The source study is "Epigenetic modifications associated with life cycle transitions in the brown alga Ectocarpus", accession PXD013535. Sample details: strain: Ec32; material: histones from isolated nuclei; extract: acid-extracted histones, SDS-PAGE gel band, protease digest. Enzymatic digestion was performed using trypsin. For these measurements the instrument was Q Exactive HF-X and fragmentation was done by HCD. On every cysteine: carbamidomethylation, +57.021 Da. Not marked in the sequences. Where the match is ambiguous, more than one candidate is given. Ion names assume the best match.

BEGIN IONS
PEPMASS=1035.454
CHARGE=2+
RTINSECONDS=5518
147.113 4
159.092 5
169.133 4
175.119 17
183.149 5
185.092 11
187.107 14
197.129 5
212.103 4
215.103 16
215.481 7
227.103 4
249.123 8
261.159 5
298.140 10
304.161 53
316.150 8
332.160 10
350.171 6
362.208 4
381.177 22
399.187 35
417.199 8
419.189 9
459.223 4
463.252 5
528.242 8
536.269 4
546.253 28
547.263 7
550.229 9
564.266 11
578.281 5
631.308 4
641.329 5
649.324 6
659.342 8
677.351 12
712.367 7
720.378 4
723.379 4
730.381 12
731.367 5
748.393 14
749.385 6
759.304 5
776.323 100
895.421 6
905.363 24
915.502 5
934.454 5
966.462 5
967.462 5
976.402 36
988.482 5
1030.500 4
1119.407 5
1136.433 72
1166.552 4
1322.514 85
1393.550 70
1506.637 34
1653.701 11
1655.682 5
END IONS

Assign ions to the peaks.
m/z 175.119: y1
m/z 304.161: y2
m/z 419.189: y3
m/z 550.229: y4
m/z 776.323: y6
m/z 905.363: y7
m/z 976.402: y8
m/z 1136.433: y9
m/z 1322.514: y10
m/z 1393.550: y11
m/z 1506.637: y12
m/z 1653.701: y13
m/z 215.103: b2
m/z 316.150: b3
m/z 417.199: b4
m/z 564.266: b5
m/z 677.351: b6
m/z 748.393: b7
m/z 759.304: y6-NH3
m/z 1119.407: y9-NH3
m/z 298.140: b3-H2O
m/z 399.187: b4-H2O
m/z 546.253: b5-H2O
m/z 659.342: b6-H2O
m/z 730.381: b7-H2O
m/z 187.107: a2
m/z 536.269: a5
m/z 227.103: EP internal
m/z 249.123: TF internal
m/z 261.159: FL internal
m/z 332.160: TTF-H2O internal
m/z 350.171: TTF internal
m/z 362.208: TFL internal
m/z 463.252: TTFL internal
m/z 159.092: Imm-W

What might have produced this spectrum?
DVTTFLAWCAEPEMDER - very strong

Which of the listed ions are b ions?
b2, b3, b4, b5, b6 and b7.

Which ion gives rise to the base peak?
The identity of the m/z 776.323 peak is y6: the last 6 residues (PEMDER), charge 1+.